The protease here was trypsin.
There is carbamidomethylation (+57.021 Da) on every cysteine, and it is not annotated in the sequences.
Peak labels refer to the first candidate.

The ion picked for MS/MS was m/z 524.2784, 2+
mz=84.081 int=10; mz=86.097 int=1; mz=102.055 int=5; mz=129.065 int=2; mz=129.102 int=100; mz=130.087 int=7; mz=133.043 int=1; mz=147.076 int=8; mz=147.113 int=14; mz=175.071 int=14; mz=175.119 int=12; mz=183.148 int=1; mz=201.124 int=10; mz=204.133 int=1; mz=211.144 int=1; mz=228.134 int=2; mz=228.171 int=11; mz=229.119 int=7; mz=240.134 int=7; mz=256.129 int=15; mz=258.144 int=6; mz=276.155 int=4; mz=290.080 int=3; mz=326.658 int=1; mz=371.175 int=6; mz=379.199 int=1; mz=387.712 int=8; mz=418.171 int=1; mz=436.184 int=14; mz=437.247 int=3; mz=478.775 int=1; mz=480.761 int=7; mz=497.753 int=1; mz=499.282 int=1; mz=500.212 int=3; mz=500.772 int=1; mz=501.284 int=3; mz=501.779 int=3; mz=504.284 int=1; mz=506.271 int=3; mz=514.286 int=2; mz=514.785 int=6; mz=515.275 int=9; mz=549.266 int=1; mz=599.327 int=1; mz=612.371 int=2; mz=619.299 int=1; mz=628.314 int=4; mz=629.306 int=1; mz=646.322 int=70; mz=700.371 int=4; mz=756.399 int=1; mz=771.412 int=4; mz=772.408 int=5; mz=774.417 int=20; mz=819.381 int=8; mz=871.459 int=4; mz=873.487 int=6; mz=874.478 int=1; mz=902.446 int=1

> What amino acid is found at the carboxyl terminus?
It is lysine (K).

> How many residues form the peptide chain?
The peptide is 9 residues long.

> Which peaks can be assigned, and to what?
y1 +K = 147.11, y2 +E = 276.16, y3 +C = 436.18, y4 +I = 549.27, y5 +P = 646.32, y6 +K = 774.42, y6 2+ = 387.71, y7 +V = 873.49, y7 2+ = 437.25, y8 2+ +S = 480.76, b2 +SS = 175.07, b5 +VKP = 499.28, b6 +I = 612.37, b7 +C = 772.41, y1-H2O = 129.10, y1-NH3 = 130.09, y2-H2O = 258.14, y3-H2O = 418.17, y5-H2O = 628.31, y6-H2O = 756.40, y6-NH3 2+ = 379.20, b3-H2O = 256.13, a2 = 147.08, prec-H2O 2+ = 515.28, int(PI-CO) = 183.15, int(PI) = 211.14, int(VK) = 228.17, int(CE) = 290.08, int(PIC) = 371.18, imm. K-NH3 = 84.08, imm. L/I = 86.10, imm. E = 102.06, imm. C(cam) = 133.04

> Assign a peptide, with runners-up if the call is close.
SSVKPICEK
Match confidence: confident, 99%
Lower-ranked matches: n/a

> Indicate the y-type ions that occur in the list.
y1, y2, y3, y4, y5, y6, y7 and y8.

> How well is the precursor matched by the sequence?
The computed m/z is 524.2788; the error is therefore -0.7 ppm.